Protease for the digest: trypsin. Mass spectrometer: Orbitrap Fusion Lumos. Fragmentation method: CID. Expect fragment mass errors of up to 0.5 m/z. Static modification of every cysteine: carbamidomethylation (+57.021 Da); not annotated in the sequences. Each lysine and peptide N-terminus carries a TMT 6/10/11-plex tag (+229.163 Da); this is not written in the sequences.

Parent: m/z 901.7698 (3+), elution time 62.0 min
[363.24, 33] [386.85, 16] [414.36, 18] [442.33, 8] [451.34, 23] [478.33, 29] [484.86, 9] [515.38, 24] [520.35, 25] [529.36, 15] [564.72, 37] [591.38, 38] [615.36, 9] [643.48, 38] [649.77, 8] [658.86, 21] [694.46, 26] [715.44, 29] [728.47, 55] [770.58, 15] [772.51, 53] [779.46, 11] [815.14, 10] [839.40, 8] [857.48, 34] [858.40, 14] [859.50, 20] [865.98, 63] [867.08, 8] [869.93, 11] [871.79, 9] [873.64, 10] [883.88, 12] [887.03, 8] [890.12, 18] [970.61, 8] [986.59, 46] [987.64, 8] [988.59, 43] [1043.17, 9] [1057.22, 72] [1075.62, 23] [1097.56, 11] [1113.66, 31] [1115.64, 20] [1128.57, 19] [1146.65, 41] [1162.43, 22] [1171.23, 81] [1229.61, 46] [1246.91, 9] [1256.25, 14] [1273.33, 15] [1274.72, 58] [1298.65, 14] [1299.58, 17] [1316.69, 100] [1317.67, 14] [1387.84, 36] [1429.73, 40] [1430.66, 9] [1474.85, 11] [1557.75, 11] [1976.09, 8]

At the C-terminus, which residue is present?
Residue: arginine (R).

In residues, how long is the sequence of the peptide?
It contains 22 residues.

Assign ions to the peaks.
1316.69 (y11); 1171.23 (b19++); 1057.22 (b17++); 1274.72 (b10); 728.47 (y6); 772.51 (b5); 986.59 (y8); 1229.61 (y10); 988.59 (b7 or b16++); 1146.65 (b9); 1429.73 (y12); 643.48 (b4); 591.38 (y5); 1387.84 (b11); 857.48 (y7); 363.24 (y3); 1113.66 (b18++); 478.33 (y4); 715.44 (y12++); 694.46 (b11++); 520.35 (y13+++); 515.38 (b3); 1075.62 (b8); 451.34 (b6++); 658.86 (y11++); 1115.64 (y9); 859.50 (b14++); 1128.57 (b9-H2O); 414.36 (b2); 1299.58 (y11-NH3); 386.85 (b5++); 770.58 (y13-H2O++); 1317.67 (y11 13C); 1256.25 (b21-H2O++); 1298.65 (y11-H2O); 1474.85 (b12); 1557.75 (y13); 779.46 (y13++); 1097.56 (y9-H2O); 873.64 (a6); 815.14 (y14++); 1430.66 (y12 13C); 615.36 (y10++); 970.61 (b7-H2O); 1976.09 (b16); 839.40 (y7-H2O); 649.77 (y11-H2O++); 987.64 (y8 13C)

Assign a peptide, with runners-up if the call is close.
ALTQEESSAQLSNEEEHLDSTR (confidence 0.99)

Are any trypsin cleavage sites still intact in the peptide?
Count: 0.

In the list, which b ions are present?
b2, b3, b4, b5, b6, b8, b9, b10, b11, b12, b14, b16, b17, b18 and b19.

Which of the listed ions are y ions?
y3, y4, y5, y6, y7, y8, y9, y10, y11, y12, y13 and y14.